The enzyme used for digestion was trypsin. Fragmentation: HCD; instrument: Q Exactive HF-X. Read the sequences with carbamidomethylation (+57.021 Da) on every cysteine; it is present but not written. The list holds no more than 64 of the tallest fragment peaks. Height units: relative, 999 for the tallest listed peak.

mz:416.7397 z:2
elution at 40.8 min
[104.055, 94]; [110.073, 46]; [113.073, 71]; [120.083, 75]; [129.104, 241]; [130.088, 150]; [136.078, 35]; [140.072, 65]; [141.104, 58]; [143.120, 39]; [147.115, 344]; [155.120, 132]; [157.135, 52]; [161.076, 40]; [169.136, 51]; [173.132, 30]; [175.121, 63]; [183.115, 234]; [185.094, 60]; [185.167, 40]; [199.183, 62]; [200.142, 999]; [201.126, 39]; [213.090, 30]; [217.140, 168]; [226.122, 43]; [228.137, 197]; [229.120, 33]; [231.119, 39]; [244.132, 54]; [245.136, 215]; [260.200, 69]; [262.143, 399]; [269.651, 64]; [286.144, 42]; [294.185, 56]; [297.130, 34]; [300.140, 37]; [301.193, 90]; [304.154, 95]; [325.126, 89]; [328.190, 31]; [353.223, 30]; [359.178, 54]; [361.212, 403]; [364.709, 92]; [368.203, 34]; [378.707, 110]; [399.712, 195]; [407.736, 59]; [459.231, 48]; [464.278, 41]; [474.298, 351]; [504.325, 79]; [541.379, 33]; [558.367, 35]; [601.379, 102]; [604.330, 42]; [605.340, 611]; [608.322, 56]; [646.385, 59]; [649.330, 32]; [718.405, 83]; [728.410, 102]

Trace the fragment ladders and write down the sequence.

In neutral form, the 2+ precursor at m/z 416.7397 has a mass of 831.465 Da.

Reading from the C-terminal end, the y series starts at water plus a proton (19.018):
y1 147.115: +128.097 = K
y2 262.143: +115.028 = D
y3 361.212: +99.069 = V
y4 474.298: +113.086 = L/I
y5 605.340: +131.042 = M
MH+ exceeds the last y ion by 227.13, corresponding to maybe A + R, or L/I + N, or Q + V; order not shown

b ions read from the N-terminal end; the starting point is a proton (1.007):
b2 228.137: +227.130 = maybe A + R, or L/I + N, or Q + V; order not shown
b3 359.178: +131.041 = M

Combined: [227.130]MLVDK. These steps give only the mass of each gap. Mass does not tell L from I, so L stands for either.

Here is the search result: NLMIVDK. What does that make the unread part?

The gap of 227.130 is NL, calculated 227.127.
Calculated mass 831.452 Da; observed 831.465 Da.

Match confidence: confident, 99%
Ions assigned:
200.14	a(2)
605.34	y(5)
361.21	y(3)
262.14	y(2)
474.30	y(4)
147.12	y(1)
129.10	y(1)-H2O
245.14	int. LM
228.14	b(2)
217.14	int. LM-CO
130.09	y(1)-NH3
104.06	M immonium
407.74	prec-H2O++
359.18	b(3)
244.13	y(2)-H2O
459.23	int. MIVD
328.19	int. IVD